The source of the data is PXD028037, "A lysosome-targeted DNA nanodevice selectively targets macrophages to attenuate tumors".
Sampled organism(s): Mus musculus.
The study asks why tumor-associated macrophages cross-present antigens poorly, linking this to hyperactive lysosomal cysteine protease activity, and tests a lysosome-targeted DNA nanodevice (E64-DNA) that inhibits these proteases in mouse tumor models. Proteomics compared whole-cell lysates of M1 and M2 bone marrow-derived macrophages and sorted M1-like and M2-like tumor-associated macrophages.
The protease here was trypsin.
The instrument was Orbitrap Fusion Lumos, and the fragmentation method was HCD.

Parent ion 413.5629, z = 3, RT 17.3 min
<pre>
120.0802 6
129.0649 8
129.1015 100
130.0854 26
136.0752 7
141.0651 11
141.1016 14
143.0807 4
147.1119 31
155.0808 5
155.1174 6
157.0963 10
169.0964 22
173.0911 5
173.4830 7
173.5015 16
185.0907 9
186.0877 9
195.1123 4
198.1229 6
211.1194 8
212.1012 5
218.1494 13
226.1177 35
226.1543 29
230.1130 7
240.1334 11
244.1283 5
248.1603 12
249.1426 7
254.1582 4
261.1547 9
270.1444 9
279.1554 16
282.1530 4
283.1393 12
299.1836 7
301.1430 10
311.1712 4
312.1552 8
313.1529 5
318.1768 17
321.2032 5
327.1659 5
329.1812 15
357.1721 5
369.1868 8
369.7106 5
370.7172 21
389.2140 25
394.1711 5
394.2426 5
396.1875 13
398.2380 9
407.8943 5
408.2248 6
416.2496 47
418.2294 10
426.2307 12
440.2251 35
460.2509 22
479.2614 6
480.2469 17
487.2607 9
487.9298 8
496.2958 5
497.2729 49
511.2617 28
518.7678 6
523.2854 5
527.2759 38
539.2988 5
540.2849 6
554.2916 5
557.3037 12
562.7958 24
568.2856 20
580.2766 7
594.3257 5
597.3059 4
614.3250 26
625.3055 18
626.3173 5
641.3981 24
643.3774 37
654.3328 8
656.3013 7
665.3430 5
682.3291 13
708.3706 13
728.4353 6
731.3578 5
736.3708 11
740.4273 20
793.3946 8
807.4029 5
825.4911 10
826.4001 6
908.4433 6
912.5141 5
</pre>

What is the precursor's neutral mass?
With 1.00728 as the proton mass, (m/z − 1.00728) × 3 = 1237.667 Da.

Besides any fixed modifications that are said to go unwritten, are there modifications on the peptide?
Nope.

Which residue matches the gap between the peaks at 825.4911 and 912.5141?
Gap 87.0230: serine (S), residue mass 87.0320.

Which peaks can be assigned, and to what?
147.1119 is y1 +K, 248.1603 is y2 +T, 416.2496 is y4 +PA, 641.3981 is y6 +PK, 321.2032 is y6 2+, 728.4353 is y7 +S, 825.4911 is y8 +P, 912.5141 is y9 +S, 226.1177 is b2 +PQ, 327.1659 is b3 +T, 129.1015 is y1-H2O, 130.0854 is y1-NH3, 398.2380 is y4-H2O, 562.7958 is y11-NH3 2+, 396.1875 is b4-H2O, 580.2766 is b6-H2O, 487.2607 is b10-H2O 2+, 198.1229 is a2, 270.1444 is int. PAT, 394.2426 is int. PKPA

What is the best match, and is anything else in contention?
1. PQTSPSPKPATK | 99%